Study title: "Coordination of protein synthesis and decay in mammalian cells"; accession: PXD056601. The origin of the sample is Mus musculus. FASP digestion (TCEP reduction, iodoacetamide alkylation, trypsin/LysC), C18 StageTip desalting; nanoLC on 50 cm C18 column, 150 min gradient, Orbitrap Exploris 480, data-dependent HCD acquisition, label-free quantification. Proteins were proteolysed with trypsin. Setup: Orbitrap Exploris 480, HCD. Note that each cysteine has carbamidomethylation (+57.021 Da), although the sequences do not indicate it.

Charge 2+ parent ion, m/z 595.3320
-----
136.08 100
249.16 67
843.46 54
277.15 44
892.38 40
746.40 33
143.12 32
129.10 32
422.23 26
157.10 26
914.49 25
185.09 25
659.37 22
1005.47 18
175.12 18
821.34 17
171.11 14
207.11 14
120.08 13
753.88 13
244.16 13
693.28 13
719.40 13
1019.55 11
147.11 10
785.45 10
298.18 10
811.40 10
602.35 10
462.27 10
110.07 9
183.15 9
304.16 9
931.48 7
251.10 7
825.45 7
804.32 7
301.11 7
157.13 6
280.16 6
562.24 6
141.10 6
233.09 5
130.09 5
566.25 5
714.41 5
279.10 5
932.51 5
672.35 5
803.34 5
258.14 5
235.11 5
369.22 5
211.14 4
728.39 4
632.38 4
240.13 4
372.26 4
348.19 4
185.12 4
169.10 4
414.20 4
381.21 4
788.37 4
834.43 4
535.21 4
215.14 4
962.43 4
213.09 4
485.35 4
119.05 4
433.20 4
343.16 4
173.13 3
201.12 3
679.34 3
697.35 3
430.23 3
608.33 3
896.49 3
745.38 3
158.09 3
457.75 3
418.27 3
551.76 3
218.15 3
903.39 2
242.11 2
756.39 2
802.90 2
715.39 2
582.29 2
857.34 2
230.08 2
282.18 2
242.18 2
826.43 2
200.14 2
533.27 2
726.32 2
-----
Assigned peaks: 147.11 [y1 +K]; 244.16 [y2 +P]; 372.26 [y3 +K]; 485.35 [y4 +L]; 714.41 [y6 +ND]; 785.45 [y7 +A]; 1019.55 [y9 +SF]; 171.11 [b2 +AV]; 258.14 [b3 +S]; 129.10 [y1-18]; 130.09 [y1-17]; 240.13 [b3-18]; 143.12 [a2]; 120.08 [F immonium]
Best match: AVSFANDLKPK (confidence 0.99)
Mods: none
Chemical formula: C54H88N14O16
Calculated monoisotopic mass: 1188.6503 Da
Mass error: -0.7 ppm
Share of listed intensity explained: 16%
Bond coverage: 8 of 10
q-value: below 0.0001
Neutral mass: 1188.649 Da
Probable co-eluting peptide: YLAPSGPSGTLK, charge 2, m/z 595.82; its peaks: 277.15 [b2]; 348.19 [b3]; 602.35 [y6]; 659.37 [y7]; 746.40 [y8]; 843.46 [y9]; 914.49 [y10]